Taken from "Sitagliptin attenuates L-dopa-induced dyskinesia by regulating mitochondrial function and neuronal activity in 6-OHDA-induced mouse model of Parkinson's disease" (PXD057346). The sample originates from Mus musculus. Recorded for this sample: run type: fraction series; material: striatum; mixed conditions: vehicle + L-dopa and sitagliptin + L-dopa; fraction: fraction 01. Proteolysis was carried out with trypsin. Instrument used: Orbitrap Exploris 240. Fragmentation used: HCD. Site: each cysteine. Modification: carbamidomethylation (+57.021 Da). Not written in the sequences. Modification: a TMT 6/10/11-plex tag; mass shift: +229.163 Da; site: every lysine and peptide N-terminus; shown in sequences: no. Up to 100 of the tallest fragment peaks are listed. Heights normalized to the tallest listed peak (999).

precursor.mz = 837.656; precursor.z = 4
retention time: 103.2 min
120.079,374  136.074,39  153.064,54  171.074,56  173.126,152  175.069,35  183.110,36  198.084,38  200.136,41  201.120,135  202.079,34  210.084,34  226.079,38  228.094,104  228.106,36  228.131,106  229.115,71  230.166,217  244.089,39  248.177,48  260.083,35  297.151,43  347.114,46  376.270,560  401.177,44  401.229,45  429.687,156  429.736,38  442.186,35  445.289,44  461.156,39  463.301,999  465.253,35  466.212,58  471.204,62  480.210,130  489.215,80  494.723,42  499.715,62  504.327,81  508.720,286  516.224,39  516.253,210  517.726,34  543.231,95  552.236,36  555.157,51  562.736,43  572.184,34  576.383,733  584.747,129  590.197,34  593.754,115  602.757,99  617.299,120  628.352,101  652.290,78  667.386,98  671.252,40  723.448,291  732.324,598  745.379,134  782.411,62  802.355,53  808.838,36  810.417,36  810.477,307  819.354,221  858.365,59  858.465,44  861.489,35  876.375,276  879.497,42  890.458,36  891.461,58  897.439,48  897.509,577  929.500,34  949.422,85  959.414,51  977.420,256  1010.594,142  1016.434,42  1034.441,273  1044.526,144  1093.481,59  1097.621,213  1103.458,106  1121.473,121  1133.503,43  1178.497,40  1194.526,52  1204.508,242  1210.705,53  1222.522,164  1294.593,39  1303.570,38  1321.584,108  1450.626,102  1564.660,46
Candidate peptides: {"GNDTDSGTGSTVENSSGDLNLSISSFLSK": 0.99}
Modified residues: only the fixed ones
Intensity explained: 71%
Cleavages seen: 22 of 28
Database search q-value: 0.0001
Protein match: STE20-like serine/threonine-protein kinase (Slk, O54988)
Protein positions: 743-771
Protein's organism: Mus musculus
Order not shown by the fragments: G1-N2, S15-N20
Marked peaks: 376.270 [y1], 463.301 [y2], 576.383 [y3], 723.448 [y4], 810.477 [y5], 897.509 [y6], 1010.594 [y7], 1097.621 [y8], 1210.705 [y9], 401.229 [b2], 516.253 [b3], 617.299 [b4], 732.324 [b5], 819.354 [b6], 876.375 [b7], 977.420 [b8], 1034.441 [b9], 1121.473 [b10], 1222.522 [b11], 1321.584 [b12], 1450.626 [b13], 1564.660 [b14], 445.289 [y2-H2O], 879.497 [y6-H2O], 858.365 [b7-H2O], 959.414 [b8-H2O], 1016.434 [b9-H2O], 1103.458 [b10-H2O], 1204.508 [b11-H2O], 1303.570 [b12-H2O], 949.422 [a8], 1093.481 [a10], 1194.526 [a11], 173.126 [int. TV-CO], 175.069 [int. SS], 183.110 [int. TV-H2O], 200.136 [int. LN-CO], 201.120 [int. TV], 202.079 [int. NS], 226.079 [int. EN-H2O], 228.131 [int. LN], 229.115 [int. VE], 244.089 [int. EN], 260.083 [int. DSG], 347.114 [int. SSGD], 120.079 [Imm-F], 230.166 [intact tag]